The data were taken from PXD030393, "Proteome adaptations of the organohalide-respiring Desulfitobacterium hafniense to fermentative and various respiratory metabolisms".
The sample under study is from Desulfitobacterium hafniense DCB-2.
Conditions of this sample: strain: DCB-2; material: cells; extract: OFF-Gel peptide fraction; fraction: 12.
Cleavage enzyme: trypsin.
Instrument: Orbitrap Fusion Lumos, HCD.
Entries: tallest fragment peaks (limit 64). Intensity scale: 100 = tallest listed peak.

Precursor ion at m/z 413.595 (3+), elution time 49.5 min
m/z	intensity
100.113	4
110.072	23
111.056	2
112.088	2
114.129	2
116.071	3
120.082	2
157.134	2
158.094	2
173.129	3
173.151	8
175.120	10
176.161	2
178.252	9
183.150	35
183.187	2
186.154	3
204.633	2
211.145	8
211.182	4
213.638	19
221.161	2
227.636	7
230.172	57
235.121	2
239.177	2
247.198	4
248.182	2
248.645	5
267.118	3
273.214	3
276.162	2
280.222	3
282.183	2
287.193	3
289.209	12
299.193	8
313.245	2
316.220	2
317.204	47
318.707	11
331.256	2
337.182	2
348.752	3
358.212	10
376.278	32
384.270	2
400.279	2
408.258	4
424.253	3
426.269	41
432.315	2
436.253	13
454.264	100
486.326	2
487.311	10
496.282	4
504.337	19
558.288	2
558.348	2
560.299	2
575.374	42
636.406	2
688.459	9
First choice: [+229.1629]-SHPLAQK[+229.1629] (confidence 0.99)
Elemental formula: C50[13C]8H97N13[15N]2O14; Calculated monoisotopic mass: 1237.7549 Da; Matched intensity: 74%; Bond coverage: 6 of 6; Organism: Desulfitobacterium hafniense; Precursor neutral mass: 1237.763 Da; Order not shown by the fragments: none
Ion assignments: b_2 454.26 | tag ion 230.17 | b_1 317.20 | y_3 575.37 | a_2 426.27 | int. PL-CO 183.15 | y_1 376.28 | immonium H 110.07 | y_2 504.34 | b_2-H2O 436.25 | a_1 289.21 | y_2-NH3 487.31 | y_4 688.46 | int. PL 211.15 | b_2++ 227.64 | b_3++ 276.16 | int. PLA 282.18 | y_3-NH3 558.35 | int. HP 235.12 | y_2-H2O 486.33